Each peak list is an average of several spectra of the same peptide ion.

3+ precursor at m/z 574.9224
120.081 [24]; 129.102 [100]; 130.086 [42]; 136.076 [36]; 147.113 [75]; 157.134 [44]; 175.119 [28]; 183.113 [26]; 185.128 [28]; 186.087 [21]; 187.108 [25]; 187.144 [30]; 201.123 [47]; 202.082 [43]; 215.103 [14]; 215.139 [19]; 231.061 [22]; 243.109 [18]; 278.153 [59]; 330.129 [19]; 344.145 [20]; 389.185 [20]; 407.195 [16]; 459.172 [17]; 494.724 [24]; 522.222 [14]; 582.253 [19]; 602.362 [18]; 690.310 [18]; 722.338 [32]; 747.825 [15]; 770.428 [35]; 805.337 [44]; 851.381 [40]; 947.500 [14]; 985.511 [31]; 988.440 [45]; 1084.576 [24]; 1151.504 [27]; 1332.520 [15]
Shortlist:
- LN[Deamidated]DVEYHESIDEMK [99%]
Modified residues: deamidation on N2; Calculated mass: 1721.7454 Da; Species: Escherichia coli; Stretches of unproven order: V4-E5, S9-I10
Fragment annotation:
120.081 [24] [unassigned]; 129.102 [100] [y1-H2O]; 130.086 [42] [y1-NH3]; 136.076 [36] [immonium Y]; 147.113 [75] [y1]; 157.134 [44] [unassigned]; 175.119 [28] [unassigned]; 183.113 [26] [unassigned]; 185.128 [28] [unassigned]; 186.087 [21] [unassigned]; 187.108 [25] [internal DV-CO]; 187.144 [30] [unassigned]; 201.123 [47] [a2]; 202.082 [43] [unassigned]; 215.103 [14] [internal DV]; 215.139 [19] [unassigned]; 231.061 [22] [internal N[Deamidated]D]; 243.109 [18] [unassigned]; 278.153 [59] [y2]; 330.129 [19] [internal N[Deamidated]DV]; 344.145 [20] [b3]; 389.185 [20] [y3-H2O]; 407.195 [16] [y3]; 459.172 [17] [internal N[Deamidated]DVE]; 494.724 [24] [y8++]; 522.222 [14] [y4]; 582.253 [19] [unassigned]; 602.362 [18] [unassigned]; 690.310 [18] [y11++]; 722.338 [32] [y6]; 747.825 [15] [y12++]; 770.428 [35] [unassigned]; 805.337 [44] [y13++]; 851.381 [40] [y7]; 947.500 [14] [unassigned]; 985.511 [31] [unassigned]; 988.440 [45] [y8]; 1084.576 [24] [unassigned]; 1151.504 [27] [y9]; 1332.520 [15] [unassigned]

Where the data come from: The analysed material came from Escherichia coli. The method of fragmentation was HCD.